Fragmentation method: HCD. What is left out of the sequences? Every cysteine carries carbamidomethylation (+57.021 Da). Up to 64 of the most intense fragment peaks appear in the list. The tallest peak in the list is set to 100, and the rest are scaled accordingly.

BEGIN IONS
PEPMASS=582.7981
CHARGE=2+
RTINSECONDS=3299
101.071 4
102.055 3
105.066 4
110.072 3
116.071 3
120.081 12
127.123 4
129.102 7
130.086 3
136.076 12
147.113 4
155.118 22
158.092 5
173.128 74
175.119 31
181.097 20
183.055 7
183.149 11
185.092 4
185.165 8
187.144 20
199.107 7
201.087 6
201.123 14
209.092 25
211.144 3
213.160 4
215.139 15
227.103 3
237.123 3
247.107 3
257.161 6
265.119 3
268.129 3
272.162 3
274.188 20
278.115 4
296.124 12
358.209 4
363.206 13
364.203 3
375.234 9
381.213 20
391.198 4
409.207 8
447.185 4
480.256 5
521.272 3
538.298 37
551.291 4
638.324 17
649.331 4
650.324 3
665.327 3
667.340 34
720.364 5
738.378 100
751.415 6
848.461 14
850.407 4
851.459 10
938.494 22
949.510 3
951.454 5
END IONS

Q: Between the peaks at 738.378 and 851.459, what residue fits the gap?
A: The distance between the peaks is 113.081, which fits the residue mass of leucine or isoleucine (L/I), 113.084.

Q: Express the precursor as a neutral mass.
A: 1163.582 Da, i.e. (m/z − 1.00728) × 2.

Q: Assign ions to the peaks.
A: 175.12 = y(1) | 274.19 = y(2) | 375.23 = y(3) | 538.30 = y(4) | 667.34 = y(5) | 738.38 = y(6) | 851.46 = y(7) | 938.49 = y(8) | 227.10 = b(2) | 158.09 = y(1)-17 | 257.16 = y(2)-17 | 358.21 = y(3)-17 | 521.27 = y(4)-17 | 649.33 = y(5)-18 | 720.36 = y(6)-18 | 209.09 = b(2)-18 | 296.12 = b(3)-18 | 409.21 = b(4)-18 | 102.06 = a(1) | 199.11 = a(2) | 173.13 = SI-28 internal | 185.09 = PS internal | 201.09 = AE internal | 201.12 = SI internal | 237.12 = YT-28 internal | 247.11 = YT-18 internal | 265.12 = YT internal | 272.16 = SIA internal | 136.08 = imm. Y

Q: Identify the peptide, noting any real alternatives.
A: EPSIAEYTVR, probability 99%